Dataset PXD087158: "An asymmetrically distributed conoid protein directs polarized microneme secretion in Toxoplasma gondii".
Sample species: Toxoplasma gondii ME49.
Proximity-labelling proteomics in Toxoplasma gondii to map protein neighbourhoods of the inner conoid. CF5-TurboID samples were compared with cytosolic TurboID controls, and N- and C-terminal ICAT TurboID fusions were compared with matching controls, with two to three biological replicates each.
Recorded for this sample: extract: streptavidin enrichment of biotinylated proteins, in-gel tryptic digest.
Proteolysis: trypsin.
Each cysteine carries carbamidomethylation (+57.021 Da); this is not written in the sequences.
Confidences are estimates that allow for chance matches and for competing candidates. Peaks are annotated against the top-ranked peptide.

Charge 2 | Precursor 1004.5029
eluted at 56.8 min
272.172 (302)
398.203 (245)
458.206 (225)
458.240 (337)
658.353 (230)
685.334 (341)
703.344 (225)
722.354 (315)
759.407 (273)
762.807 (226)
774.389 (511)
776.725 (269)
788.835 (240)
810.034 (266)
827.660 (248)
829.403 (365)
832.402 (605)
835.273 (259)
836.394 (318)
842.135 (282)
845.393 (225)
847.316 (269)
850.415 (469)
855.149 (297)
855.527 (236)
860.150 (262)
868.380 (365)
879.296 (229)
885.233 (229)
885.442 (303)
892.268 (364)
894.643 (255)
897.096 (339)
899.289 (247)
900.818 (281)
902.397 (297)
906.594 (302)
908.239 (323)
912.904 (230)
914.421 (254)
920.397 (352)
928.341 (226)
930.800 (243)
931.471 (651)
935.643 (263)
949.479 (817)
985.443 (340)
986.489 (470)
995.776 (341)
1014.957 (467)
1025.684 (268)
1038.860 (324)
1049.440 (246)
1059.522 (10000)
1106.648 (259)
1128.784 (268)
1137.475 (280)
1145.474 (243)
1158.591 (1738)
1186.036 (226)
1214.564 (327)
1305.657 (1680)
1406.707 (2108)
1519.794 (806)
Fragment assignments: y2 (272.172) | b7-18 (685.334) | b7 (703.344) | y7 (774.389) | b8-18 (832.402) | b8 (850.415) | b9-18 (931.471) | b9 (949.479) | y10 (1059.522) | y11 (1158.591) | y12 (1305.657) | y13 (1406.707) | y14 (1519.794)
Best hit: GAVTCITFVPSTGPGQYPR
Confidence: probable
PTMs: only the fixed ones | Calculated monoisotopic mass: 2006.9884 Da | Precursor mass error: +1.4 ppm | Intensity explained: 58% | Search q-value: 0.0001 | Protein match: Myosin F (TGME49_278870, A0A125YRU2) | Residues: 1805-1823